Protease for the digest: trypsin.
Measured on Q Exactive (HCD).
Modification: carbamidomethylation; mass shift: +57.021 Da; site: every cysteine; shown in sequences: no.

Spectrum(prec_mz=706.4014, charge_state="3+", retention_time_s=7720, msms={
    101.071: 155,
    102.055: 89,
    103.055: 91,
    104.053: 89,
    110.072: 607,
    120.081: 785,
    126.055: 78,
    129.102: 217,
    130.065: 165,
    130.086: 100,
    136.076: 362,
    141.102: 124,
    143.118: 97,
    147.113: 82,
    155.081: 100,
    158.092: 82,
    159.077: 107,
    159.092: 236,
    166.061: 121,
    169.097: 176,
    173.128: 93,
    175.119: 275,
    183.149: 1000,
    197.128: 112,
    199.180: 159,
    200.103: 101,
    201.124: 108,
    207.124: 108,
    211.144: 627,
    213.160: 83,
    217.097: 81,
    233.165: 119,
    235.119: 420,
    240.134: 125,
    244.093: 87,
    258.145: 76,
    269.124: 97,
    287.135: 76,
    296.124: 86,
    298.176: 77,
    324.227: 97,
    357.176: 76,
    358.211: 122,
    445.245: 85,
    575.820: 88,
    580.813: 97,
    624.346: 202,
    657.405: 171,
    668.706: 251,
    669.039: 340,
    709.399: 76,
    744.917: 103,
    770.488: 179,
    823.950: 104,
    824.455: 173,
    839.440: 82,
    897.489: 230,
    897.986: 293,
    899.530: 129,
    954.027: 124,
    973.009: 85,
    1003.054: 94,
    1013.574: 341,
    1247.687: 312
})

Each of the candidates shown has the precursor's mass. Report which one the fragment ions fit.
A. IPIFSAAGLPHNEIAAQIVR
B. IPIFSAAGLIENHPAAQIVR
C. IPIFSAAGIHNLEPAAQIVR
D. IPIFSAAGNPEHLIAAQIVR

A

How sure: very high
Peak labels:
101.071 → imm. Q
102.055 → imm. E
110.072 → imm. H
120.081 → imm. F
158.092 → y1-NH3
159.077 → int. SA
175.119 → y1
183.149 → a2
200.103 → int. AQ
207.124 → int. PH-CO
211.144 → b2
213.160 → int. IV
235.119 → int. PH
244.093 → int. NE
287.135 → int. SAAG
324.227 → b3
357.176 → int. NEI
358.211 → int. PIF
445.245 → int. PIFS
575.820 → y10++
624.346 → y11++
657.405 → y6
668.706 → y19+++
669.039 → y19+++ isotope
709.399 → y13++
744.917 → y14++
770.488 → y7
823.950 → y16++
824.455 → y16++ isotope
897.489 → y17++
897.986 → y17++ isotope
899.530 → y8
954.027 → y18++
1013.574 → y9
1247.687 → y11